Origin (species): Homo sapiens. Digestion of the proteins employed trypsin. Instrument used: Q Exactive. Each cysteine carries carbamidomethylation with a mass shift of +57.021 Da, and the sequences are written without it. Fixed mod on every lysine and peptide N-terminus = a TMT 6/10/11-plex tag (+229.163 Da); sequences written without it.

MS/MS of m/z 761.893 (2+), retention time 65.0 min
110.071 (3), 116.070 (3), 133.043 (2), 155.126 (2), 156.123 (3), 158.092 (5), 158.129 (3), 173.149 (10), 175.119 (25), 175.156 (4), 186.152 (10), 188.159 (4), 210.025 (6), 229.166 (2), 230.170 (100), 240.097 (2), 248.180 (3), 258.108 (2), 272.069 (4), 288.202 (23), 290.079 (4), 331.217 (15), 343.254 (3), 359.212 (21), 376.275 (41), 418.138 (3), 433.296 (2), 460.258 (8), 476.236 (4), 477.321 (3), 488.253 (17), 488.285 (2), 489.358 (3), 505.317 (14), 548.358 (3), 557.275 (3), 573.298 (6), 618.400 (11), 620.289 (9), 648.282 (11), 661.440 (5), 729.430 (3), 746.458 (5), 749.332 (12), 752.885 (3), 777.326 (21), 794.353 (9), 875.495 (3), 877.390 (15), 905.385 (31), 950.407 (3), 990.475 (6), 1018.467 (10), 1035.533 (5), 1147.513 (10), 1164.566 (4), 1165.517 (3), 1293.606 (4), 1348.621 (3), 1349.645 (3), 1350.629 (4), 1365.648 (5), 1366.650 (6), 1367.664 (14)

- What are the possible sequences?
  EQ(+0.98)CEQLEK (99%)

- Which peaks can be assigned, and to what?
  376.28: y1, 505.32: y2, 618.40: y3, 746.46: y4, 875.50: y5, 1035.53: y6, 1164.57: y7, 359.21: b1, 488.25: b2, 648.28: b3, 777.33: b4, 905.39: b5, 1018.47: b6, 1147.51: b7, 729.43: y4-NH3, 331.22: a1, 460.26: a2, 620.29: a3, 749.33: a4, 877.39: a5, 990.48: a6, 752.89: precursor-H2O(2+), 240.10: int EQ-H2O, 258.11: int EQ, 290.08: int Q(+0.98)C, 418.14: int CEQ, 133.04: imm C(cam), 230.17: tag ion

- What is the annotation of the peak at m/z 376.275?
  Peak m/z 376.275 -> y1: the last residue (K), charge 1+.